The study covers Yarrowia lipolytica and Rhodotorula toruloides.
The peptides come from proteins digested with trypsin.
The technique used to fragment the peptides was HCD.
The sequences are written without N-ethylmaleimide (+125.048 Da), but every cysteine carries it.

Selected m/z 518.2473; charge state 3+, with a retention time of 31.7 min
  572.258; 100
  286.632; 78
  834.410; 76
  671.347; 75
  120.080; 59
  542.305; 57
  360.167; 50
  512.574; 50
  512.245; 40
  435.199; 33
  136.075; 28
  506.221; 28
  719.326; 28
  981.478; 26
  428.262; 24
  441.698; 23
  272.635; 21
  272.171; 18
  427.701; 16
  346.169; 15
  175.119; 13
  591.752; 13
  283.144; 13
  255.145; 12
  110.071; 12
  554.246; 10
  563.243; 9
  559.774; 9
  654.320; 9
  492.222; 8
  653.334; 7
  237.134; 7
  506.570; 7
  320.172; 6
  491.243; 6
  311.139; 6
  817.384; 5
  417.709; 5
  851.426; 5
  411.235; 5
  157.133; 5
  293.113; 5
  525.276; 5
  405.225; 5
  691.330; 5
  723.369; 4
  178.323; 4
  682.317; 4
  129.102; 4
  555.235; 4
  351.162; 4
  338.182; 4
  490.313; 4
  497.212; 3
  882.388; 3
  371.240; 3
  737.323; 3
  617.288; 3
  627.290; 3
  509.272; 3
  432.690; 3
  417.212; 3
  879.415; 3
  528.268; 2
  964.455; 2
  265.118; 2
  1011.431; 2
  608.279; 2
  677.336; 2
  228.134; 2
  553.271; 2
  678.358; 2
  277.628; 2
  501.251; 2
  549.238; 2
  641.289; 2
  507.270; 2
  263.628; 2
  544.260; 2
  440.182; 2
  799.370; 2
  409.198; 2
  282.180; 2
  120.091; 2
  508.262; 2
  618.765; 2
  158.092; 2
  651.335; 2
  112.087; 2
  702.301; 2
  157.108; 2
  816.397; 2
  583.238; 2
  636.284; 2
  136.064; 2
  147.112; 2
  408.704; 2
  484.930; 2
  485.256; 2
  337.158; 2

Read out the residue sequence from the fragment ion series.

Neutral mass 1551.720 Da (precursor m/z 518.2473, 3+).

In the y series, reading runs from the C-terminus and begins at water plus a proton (19.018):
y1 175.119: +156.101 = R
y2 272.171: +97.052 = P
y3 371.240: +99.069 = V
y4 428.262: +57.022 = G
y5 542.305: +114.043 = N
y6 671.347: +129.042 = E
y7 834.410: +163.063 = Y
y8 981.478: +147.068 = F
Remaining mass between the last y ion and MH+: 571.25 = an unread stretch

b fragments, read from the N-terminus, starting with one proton (1.007):
b2 320.172: +319.165 = a gap that could be R + Y
b3 435.199: +115.027 = D
b4 572.258: +137.059 = H
b5 719.326: +147.068 = F
b6 882.388: +163.062 = Y
b7 1011.431: +129.043 = E

From these steps alone: [319.165 Da]DHFYENGVPR.

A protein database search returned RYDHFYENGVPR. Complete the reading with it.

319.165 Da is RY, whose residues add up to 319.164.
Whole peptide: calculated 1551.722 Da, measured 1551.720.

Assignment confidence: 0.99
What each peak is: 572.26 = b4 | 286.63 = b4^2 | 834.41 = y7 | 671.35 = y6 | 120.08 = Imm-F | 542.31 = y5 | 360.17 = b5^2 | 512.57 = precursor-17^3 | 512.25 = precursor-18^3 | 435.20 = b3 | 136.08 = Imm-Y | 506.22 = b7^2 | 719.33 = b5 | 981.48 = y8 | 428.26 = y4 | 441.70 = b6^2 | 272.17 = y2 | 175.12 = y1 | 591.75 = b9^2 | 283.14 = internal-FY-28 | 255.15 = y2-17 | 110.07 = Imm-H | 554.25 = b4-18 | 563.24 = b8^2 | 559.77 = y9^2 | 654.32 = y6-17 | 653.33 = y6-18 | 320.17 = b2 | 491.24 = y8^2 | 311.14 = internal-FY | 817.38 = y7-17 | 417.71 = y7^2 | 411.24 = y4-17 | 293.11 = internal-YE | 525.28 = y5-17 | 691.33 = a5 | 555.24 = b4-17 | 351.16 = b5-18^2 | 497.21 = b7-18^2 | 882.39 = b6 | 371.24 = y3 | 617.29 = y10^2 | 432.69 = b6-18^2 | 964.46 = y8-17 | 265.12 = internal-YE-28 | 1011.43 = b7 | 608.28 = y10-18^2 | 277.63 = b4-18^2 | 641.29 = b10^2 | 544.26 = a4 | 440.18 = internal-FYE | 409.20 = y7-17^2 | 158.09 = y1-17 | 112.09 = Imm-R-17 | 702.30 = b5-17 | 157.11 = y1-18 | 816.40 = y7-18 | 583.24 = b9-17^2 | 408.70 = y7-18^2